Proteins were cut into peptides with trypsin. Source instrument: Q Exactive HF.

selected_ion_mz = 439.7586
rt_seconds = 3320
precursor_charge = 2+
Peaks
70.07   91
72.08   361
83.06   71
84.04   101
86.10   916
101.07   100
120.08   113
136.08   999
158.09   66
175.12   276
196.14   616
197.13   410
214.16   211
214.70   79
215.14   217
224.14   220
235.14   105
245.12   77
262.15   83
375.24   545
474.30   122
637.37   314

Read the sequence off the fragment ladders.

The precursor ion (m/z 439.7586, charge 2+) has a neutral mass of 877.503 Da.

y ladder, read from the C-terminal end, beginning with water plus a proton (19.018):
y1 175.12: +156.10 = R
y2 262.15: +87.03 = S
y3 375.24: +113.09 = L/I
y4 474.30: +99.06 = V
y5 637.37: +163.07 = Y
Whole peptide (MH+) minus the last y ion: 241.14 = a gap that may be L/I + Q (this step gives no order)

Sequence with mass gaps: {241.14}YVLSR. L stands for leucine or isoleucine, which have the same mass.

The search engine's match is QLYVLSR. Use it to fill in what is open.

QL weighs 241.143, for the gap of 241.14.
Total: 877.502 Da calculated, 877.503 Da from the precursor.

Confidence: 0.99
Ions assigned: 72.08 is imm. V, 84.04 is imm. Q-NH3, 86.10 is imm. L/I, 101.07 is a1, 136.08 is imm. Y, 158.09 is y1-NH3, 175.12 is y1, 214.16 is a2, 224.14 is b2-H2O, 245.12 is y2-NH3, 262.15 is y2, 375.24 is y3, 474.30 is y4, 637.37 is y5